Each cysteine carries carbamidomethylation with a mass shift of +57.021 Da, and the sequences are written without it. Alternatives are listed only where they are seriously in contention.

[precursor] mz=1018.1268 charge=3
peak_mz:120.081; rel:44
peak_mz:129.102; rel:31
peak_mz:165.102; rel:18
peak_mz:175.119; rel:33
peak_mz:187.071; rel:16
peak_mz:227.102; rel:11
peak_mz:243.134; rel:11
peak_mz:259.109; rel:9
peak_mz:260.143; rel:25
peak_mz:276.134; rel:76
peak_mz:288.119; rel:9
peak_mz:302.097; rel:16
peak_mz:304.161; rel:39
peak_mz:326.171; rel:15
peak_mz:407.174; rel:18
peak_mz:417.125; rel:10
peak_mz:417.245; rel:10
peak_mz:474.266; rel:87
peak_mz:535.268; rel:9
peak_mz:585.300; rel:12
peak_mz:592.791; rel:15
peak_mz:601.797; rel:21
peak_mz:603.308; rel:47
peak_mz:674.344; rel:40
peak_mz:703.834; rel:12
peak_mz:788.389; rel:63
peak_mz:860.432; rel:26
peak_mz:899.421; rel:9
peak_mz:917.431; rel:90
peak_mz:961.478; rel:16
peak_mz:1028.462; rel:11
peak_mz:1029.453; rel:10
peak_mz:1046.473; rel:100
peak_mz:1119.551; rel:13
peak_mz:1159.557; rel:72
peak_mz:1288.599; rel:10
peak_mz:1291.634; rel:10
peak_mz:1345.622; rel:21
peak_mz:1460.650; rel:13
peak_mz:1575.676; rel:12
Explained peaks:
175.12  y(1) +R
304.16  y(2) +E
417.25  y(3) +L
474.27  y(4) +G
603.31  y(5) +E
674.34  y(6) +A
788.39  y(7) +N
917.43  y(8) +E
1046.47  y(9) +E
1159.56  y(10) +L
1288.60  y(11) +E
1345.62  y(12) +G
1460.65  y(13) +D
1575.68  y(14) +D
276.13  b(2) +FQ
407.17  b(3) +M
535.27  b(4) +K
860.43  b(7) +PEV
961.48  b(8) +T
1119.55  b(10) +GT
1291.63  b(12) +TA
703.83  b(13)²⁺ +D
585.30  y(5)-H2O
899.42  y(8)-H2O
1028.46  y(9)-H2O
1029.45  y(9)-NH3
259.11  b(2)-NH3
601.80  b(11)-H2O²⁺
187.07  internal AD
227.10  internal PE
243.13  internal EL
260.14  internal MK
288.12  internal TAD
302.10  internal DAD
326.17  internal PEV
417.13  internal DADD
120.08  immonium F
Best hit: FQMKPEVTGTTADADDGELEENAEGLER
Match confidence: very strong
Mods: none; Chemical formula: C126H198N34O52S; Calculated mass: 3051.3615 Da; Mass error: -1.0 ppm; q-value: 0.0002; Protein match: Uncharacterized protein (BN1205_014530, A0A0F7UMW0); Organism: Toxoplasma gondii

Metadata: organism=Toxoplasma gondii RH. Recorded for this sample: strain: RH Δku80 TATi; material: tachyzoites; treatment: biotin; dose: 150 µM; time: 24 h; medium: ED1 medium in human foreskin fibroblasts; extract: streptavidin pulldown. Peptides were produced with trypsin as the protease. Acquired on Q Exactive.